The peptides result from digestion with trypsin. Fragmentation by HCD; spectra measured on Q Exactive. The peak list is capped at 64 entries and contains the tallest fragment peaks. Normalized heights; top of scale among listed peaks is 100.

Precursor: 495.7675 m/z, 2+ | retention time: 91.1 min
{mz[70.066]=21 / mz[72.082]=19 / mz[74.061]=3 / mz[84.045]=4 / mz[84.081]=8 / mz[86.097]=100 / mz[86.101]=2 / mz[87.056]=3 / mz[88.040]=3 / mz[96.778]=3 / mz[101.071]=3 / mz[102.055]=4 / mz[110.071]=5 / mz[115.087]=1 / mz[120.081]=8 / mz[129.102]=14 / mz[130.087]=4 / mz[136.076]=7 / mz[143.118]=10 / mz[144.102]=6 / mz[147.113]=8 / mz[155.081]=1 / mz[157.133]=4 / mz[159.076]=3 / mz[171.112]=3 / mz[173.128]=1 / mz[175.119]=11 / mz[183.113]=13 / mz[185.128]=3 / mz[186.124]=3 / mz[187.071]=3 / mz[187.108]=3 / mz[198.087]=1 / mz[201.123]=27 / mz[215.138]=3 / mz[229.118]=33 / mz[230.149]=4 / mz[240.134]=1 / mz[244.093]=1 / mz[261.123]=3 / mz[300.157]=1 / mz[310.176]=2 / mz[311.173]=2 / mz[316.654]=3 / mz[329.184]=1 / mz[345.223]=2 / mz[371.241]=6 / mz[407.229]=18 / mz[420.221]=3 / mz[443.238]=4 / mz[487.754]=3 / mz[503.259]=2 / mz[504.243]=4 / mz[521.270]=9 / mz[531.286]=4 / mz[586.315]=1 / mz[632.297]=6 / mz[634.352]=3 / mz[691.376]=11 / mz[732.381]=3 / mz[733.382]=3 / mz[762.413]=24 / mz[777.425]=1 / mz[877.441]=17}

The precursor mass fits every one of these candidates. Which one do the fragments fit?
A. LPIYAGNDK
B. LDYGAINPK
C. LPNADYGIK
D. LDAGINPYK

D

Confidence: 0.99
Marked peaks:
147.11,y1
310.18,y2
407.23,y3
521.27,y4
634.35,y5
691.38,y6
762.41,y7
877.44,y8
229.12,b2
300.16,b3
129.10,y1-H2O
130.09,y1-NH3
503.26,y4-H2O
504.24,y4-NH3
201.12,a2
143.12,internal-GI-CO
159.08,internal-DA-CO
171.11,internal-GI
187.07,internal-DA
244.09,internal-DAG
261.12,internal-PY
70.07,imm P
84.08,imm K-NH3
86.10,imm L/I
87.06,imm N
88.04,imm D
136.08,imm Y